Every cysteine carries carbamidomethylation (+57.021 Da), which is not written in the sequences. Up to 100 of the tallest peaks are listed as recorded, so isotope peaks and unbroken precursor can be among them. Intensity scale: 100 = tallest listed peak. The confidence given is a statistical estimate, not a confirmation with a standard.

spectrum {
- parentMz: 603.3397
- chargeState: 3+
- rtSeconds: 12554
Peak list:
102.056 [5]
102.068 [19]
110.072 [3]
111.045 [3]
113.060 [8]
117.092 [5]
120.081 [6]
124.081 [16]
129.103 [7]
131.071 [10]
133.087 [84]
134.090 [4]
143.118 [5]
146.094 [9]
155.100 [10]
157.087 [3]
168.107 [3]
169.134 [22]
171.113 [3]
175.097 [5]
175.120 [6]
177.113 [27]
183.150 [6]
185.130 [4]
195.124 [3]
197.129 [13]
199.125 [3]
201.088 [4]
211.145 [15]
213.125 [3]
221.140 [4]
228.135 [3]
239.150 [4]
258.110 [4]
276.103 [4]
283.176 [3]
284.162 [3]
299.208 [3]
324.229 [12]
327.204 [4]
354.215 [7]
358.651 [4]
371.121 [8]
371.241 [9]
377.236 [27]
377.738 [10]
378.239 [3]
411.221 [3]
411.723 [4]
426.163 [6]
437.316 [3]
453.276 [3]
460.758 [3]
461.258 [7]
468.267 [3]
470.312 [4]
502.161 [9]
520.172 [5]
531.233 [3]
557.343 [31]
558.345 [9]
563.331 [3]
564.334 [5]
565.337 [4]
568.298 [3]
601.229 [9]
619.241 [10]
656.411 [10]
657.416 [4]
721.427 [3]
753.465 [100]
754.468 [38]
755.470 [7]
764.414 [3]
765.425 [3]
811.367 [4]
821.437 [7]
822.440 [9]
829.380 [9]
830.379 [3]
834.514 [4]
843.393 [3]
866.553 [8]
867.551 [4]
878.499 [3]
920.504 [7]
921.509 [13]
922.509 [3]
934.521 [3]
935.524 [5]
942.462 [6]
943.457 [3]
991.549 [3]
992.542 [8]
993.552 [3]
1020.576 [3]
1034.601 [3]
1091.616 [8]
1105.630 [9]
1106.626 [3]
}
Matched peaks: 175.120 is y1+ +R; 371.241 is y3+ +PV; 470.312 is y4+ +V; 557.343 is y5+ +S; 656.411 is y6+ +V; 753.465 is y7+ +P; 377.236 is y7++; 866.553 is y8+ +I; 520.172 is b5+; 619.241 is b6+ +V; 829.380 is b8+ +PL; 942.462 is b9+ +I; 354.215 is y3-NH3+; 371.121 is b4-H2O+; 502.161 is b5-H2O+; 601.229 is b6-H2O+; 811.367 is b8-H2O+; 102.056 is a1+; 276.103 is SGM internal; 284.162 is PVS internal; 324.229 is PLI internal; 437.316 is PLII internal; 377.738 is y7++ M+1; 378.239 is y7++ M+2; 558.345 is y5+ M+1; 657.416 is y6+ M+1; 754.468 is y7+ M+1; 755.470 is y7+ M+2; 830.379 is b8+ M+1; 867.551 is y8+ M+1; 943.457 is b9+ M+1
What it could be:
1) EDSGMVPLIIPVSVPVR - 0.99
Precursor mass error: +3.3 ppm | Matched intensity: 43% | Protein's organism: Homo sapiens | Neutral mass: 1806.997 Da | Order not fixed by the main ion series: E1-M5, P7-L8, P15-V16

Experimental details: This sample is of Homo sapiens origin. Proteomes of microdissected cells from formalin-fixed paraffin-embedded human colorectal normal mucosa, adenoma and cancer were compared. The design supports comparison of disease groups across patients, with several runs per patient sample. Experimental condition: material: colorectal tissue, microdissected cells (FFPE); clinical group: adenoma. Protease: trypsin. Tandem mass spectra were obtained by HCD.